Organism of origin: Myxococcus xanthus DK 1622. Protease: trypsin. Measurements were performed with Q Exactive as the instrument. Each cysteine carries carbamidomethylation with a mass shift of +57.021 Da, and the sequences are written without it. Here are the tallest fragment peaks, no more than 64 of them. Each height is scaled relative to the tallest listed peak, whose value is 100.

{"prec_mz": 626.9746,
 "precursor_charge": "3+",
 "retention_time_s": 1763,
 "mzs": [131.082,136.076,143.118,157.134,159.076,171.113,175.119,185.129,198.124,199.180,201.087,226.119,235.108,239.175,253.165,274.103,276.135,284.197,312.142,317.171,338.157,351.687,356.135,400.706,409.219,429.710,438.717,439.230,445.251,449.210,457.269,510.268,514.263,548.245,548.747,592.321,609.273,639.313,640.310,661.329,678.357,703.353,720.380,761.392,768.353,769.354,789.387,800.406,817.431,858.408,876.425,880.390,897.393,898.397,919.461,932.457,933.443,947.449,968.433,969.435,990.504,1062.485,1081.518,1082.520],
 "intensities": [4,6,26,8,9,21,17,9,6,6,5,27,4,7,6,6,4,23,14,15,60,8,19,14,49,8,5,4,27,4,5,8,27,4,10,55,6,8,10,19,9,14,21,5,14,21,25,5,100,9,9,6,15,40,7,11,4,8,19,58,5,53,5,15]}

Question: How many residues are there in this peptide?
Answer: Number of residues: 16.

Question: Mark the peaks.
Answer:
175.119 → y1
445.251 → y4
592.321 → y5
720.380 → y6
817.431 → y7
409.219 → y7 2+
932.457 → y8
514.263 → b4
661.329 → b5
789.387 → b6
876.425 → b7
438.717 → b7 2+
947.449 → b8
1062.485 → b9
703.353 → y6-NH3
800.406 → y7-NH3
400.706 → y7-NH3 2+
253.165 → b2-NH3
858.408 → b7-H2O
429.710 → b7-H2O 2+
761.392 → a6
919.461 → a8
131.082 → int SA-CO
159.076 → int SA
198.124 → int PQ-CO
226.119 → int PQ
274.103 → int SAD
276.135 → int FQ
548.245 → int REDF

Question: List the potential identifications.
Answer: LREDFQSADPQFGNVR [almost certain, 99%]

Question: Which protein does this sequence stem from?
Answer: TonB dependent receptor (MXAN_5023, Q1D2E5), residues 679 to 694.